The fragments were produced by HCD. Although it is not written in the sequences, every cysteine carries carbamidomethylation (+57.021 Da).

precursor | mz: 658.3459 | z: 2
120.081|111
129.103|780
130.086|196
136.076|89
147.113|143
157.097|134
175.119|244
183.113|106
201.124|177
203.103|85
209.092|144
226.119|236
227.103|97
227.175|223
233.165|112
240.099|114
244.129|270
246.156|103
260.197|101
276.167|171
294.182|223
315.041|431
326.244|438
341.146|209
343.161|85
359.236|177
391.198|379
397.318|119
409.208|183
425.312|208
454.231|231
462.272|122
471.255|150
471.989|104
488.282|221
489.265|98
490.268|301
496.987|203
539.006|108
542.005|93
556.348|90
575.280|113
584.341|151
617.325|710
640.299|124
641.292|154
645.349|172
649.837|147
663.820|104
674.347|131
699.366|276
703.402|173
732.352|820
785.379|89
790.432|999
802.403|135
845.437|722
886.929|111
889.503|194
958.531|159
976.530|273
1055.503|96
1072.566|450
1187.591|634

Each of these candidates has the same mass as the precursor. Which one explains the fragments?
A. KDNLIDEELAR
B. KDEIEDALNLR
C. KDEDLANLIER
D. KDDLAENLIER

Pick A, KDNLIDEELAR.

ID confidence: 99%
Fragment ions:
- y1, 175.119
- b2-H2O, 226.119
- b2-NH3, 227.103
- int LI, 227.175
- b2, 244.129
- y2, 246.156
- b3-NH3, 341.146
- int DNL, 343.161
- y3, 359.236
- b4-NH3, 454.231
- b4, 471.255
- y4, 488.282
- a5, 556.348
- b5, 584.341
- y5, 617.325
- p-NH3^2, 649.837
- b6, 699.366
- y6, 732.352
- y7, 845.437
- y8, 958.531
- y9, 1072.566
- y10, 1187.591